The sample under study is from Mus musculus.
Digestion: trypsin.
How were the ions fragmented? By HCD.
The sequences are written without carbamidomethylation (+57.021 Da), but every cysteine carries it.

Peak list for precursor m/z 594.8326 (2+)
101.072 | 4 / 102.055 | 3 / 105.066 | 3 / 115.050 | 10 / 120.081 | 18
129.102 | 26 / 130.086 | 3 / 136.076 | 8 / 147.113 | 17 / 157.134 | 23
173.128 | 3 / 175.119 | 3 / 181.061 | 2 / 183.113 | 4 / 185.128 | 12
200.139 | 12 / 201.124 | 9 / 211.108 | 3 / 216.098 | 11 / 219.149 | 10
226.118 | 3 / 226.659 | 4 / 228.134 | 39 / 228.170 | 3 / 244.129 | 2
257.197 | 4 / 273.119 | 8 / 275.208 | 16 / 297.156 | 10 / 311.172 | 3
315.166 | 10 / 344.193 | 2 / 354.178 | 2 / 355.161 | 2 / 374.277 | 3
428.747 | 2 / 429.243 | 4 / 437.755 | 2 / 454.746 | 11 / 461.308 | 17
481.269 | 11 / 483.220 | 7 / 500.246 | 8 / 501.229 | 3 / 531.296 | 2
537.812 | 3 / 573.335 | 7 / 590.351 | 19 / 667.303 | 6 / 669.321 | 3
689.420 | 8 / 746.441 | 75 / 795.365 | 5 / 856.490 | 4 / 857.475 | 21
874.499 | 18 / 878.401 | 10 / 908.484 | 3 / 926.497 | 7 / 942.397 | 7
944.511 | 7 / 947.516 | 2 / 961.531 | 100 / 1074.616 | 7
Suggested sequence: (carb)-AISQGVESVKK, fair, 75%; or none of these, speculative, 25%
Neutral mass: 1187.651 Da
Peak annotations: 101.072 is Imm-Q, 102.055 is Imm-E, 115.050 is b1, 129.102 is y1-H2O, 130.086 is y1-NH3, 147.113 is y1, 173.128 is internal IS-CO, 183.113 is internal IS-H2O, 200.139 is a2, 201.124 is internal IS, 216.098 is internal SQ, 228.134 is b2, 228.170 is internal VK, 257.197 is y2-H2O, 273.119 is internal SQG, 275.208 is y2, 297.156 is b3-H2O, 315.166 is b3, 374.277 is y3, 428.747 is y8-H2O^2+, 429.243 is y8-NH3^2+, 437.755 is y8^2+, 461.308 is y4, 481.269 is y9^2+, 483.220 is b5-NH3, 500.246 is b5, 537.812 is y10^2+, 590.351 is y5, 689.420 is y6, 746.441 is y7, 856.490 is y8-H2O, 857.475 is y8-NH3, 874.499 is y8, 944.511 is y9-NH3, 961.531 is y9, 1074.616 is y10